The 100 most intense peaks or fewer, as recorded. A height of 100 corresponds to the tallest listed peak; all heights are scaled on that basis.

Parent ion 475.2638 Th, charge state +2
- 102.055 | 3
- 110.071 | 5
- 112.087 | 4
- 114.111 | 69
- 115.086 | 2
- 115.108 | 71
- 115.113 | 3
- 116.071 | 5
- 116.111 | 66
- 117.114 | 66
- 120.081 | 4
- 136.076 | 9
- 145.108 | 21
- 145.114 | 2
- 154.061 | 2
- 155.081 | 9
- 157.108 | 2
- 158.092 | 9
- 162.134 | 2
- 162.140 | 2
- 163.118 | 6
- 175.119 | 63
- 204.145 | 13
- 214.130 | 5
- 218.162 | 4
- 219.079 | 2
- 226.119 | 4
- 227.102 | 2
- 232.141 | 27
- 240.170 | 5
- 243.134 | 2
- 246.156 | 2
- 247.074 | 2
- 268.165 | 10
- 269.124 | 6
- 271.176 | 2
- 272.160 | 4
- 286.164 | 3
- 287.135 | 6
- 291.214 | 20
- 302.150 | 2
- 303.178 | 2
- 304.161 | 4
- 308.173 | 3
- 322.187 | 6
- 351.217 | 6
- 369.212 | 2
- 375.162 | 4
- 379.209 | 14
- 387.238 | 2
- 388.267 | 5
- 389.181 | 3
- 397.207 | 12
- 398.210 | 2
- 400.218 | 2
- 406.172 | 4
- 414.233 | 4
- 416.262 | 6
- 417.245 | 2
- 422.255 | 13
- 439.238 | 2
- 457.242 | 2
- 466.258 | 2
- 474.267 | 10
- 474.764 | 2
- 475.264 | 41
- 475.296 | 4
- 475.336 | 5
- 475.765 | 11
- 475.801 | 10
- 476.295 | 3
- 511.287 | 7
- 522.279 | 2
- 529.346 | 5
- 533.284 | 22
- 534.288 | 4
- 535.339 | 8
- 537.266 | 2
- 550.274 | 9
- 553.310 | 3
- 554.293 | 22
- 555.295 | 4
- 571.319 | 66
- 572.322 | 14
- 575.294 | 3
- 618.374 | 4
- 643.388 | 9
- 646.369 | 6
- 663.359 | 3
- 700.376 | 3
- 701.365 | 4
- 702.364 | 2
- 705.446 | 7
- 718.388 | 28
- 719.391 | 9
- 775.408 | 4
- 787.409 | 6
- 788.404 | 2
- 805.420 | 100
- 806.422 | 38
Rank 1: (itraq4)-SFPGIER
Probability correct: 90%
Calculated mass: 948.5151 Da
Precursor error: -2.1 ppm
Backbone bonds with an ion: 5 of 6
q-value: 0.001
Neutral mass: 948.513 Da
Identified fragments: 102.06 = imm(E), 112.09 = imm(R-17), 114.11 = tag reporter, 115.11 = tag reporter, 115.11 = tag reporter, 116.11 = tag reporter, 117.11 = tag reporter, 120.08 = imm(F), 145.11 = cleaved tag, 155.08 = internal-PG, 157.11 = y1-18, 158.09 = y1-17, 175.12 = y1, 204.15 = a1, 232.14 = b1, 243.13 = internal-IE, 268.17 = internal-PGI, 286.16 = y5^2+, 287.14 = y2-17, 302.15 = internal-FPG, 304.16 = y2, 351.22 = a2, 379.21 = b2, 397.21 = internal-PGIE, 398.21 = internal-PGIE isotope, 400.22 = y3-17, 417.25 = y3, 457.24 = y4-17, 466.26 = precursor-18^2+, 475.26 = precursor^2+, 475.77 = precursor^2+ isotope, 533.28 = b4, 534.29 = b4 isotope, 553.31 = y5-18, 554.29 = y5-17, 555.30 = y5-17 isotope, 571.32 = y5, 572.32 = y5 isotope, 618.37 = a5, 646.37 = b5, 700.38 = y6-18, 701.37 = y6-17, 702.36 = y6-17 isotope, 718.39 = y6, 719.39 = y6 isotope, 775.41 = b6

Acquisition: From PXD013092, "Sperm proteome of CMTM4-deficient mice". Source species: Mus musculus. Sample details: material: sperm; itraq mix: Cmtm4 knockout and wild type. Protein cleavage by trypsin. The peptides were measured on Q Exactive.